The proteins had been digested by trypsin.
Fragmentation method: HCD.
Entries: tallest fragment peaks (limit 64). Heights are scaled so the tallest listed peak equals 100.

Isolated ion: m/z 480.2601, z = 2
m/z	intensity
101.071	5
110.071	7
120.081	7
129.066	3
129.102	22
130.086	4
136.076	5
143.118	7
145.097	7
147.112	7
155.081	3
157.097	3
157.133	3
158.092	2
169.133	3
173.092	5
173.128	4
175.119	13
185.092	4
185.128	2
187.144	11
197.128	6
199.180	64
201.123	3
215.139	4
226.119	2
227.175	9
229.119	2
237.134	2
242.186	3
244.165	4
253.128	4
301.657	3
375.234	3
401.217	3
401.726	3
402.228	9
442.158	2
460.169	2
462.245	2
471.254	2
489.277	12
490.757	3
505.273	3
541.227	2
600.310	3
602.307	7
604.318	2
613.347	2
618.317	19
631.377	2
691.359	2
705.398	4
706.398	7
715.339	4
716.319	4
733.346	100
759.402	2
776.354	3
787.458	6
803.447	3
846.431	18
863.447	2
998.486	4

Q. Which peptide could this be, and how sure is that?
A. LIDENTVR
Confidence: very strong

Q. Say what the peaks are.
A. 175.12 is y1; 375.23 is y3; 489.28 is y4; 618.32 is y5; 733.35 is y6; 846.43 is y7; 227.18 is b2; 158.09 is y1-NH3; 600.31 is y5-H2O; 715.34 is y6-H2O; 716.32 is y6-NH3; 199.18 is a2; 173.13 is int. TV-CO; 201.12 is int. TV; 229.12 is int. ID; 460.17 is int. DENT

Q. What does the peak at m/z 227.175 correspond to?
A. The ion b2 gives the peak at m/z 227.175; it corresponds to the first 2 residues (LI), charge 1+.

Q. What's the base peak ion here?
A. The annotation at m/z 733.346 is y6, which stands for the last 6 residues (DENTVR), charge 1+.

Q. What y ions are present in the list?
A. y1, y3, y4, y5, y6 and y7.